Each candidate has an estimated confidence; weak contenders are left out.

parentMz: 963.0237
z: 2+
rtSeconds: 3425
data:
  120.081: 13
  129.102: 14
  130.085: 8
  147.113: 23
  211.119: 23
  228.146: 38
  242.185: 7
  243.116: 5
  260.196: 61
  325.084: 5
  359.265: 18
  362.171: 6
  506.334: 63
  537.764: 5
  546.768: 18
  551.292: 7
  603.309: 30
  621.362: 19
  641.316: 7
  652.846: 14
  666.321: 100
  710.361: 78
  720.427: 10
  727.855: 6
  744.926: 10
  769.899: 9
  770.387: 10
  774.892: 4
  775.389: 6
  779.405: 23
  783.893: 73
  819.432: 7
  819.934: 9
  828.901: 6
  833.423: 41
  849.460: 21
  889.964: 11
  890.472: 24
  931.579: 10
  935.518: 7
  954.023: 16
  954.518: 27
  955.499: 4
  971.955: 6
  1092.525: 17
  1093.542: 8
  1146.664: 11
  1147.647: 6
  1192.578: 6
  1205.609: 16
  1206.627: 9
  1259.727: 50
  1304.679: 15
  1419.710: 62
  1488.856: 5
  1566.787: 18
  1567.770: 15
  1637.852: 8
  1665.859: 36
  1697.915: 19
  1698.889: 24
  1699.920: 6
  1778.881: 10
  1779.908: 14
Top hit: ARPPEDLPSEIVDFVLK
Confidence: near certain
Modifications: none
Formula: C88H141N21O27
Monoisotopic mass: 1924.0306 Da
Precursor error: +1.2 ppm
Explained intensity: 84%
Observed mass: 1924.033 Da
Order not fixed by the main ion series: A1-R2, P3-E5, P8-E10
Peak identities: 120.081: imm. F, 129.102: y1-H2O, 130.085: y1-NH3, 147.113: y1, 211.119: b2-NH3, 228.146: b2, 242.185: y2-H2O, 260.196: y2, 359.265: y3, 362.171: int(VDF), 506.334: y4, 537.764: b10-H2O²⁺, 546.768: b10²⁺, 551.292: b5, 603.309: b11²⁺, 621.362: y5, 641.316: int(PSEIVD), 652.846: b12²⁺, 666.321: b6, 710.361: b13²⁺, 720.427: y6, 774.892: b14-H2O²⁺, 775.389: b14-NH3²⁺, 779.405: b7, 783.893: b14²⁺, 833.423: b15²⁺, 849.460: y15²⁺, 889.964: b16²⁺, 890.472: b16²⁺ isotope, 954.023: precursor-H2O²⁺, 954.518: precursor-NH3²⁺, 1092.525: b10, 1205.609: b11, 1259.727: y11, 1304.679: b12, 1419.710: b13, 1566.787: b14, 1637.852: a15, 1665.859: b15, 1697.915: y15

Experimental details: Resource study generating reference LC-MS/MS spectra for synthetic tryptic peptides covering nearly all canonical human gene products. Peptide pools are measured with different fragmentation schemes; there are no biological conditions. Experimental condition: run type: standard. Ion dissociation was performed by HCD. Material: synthetic peptides.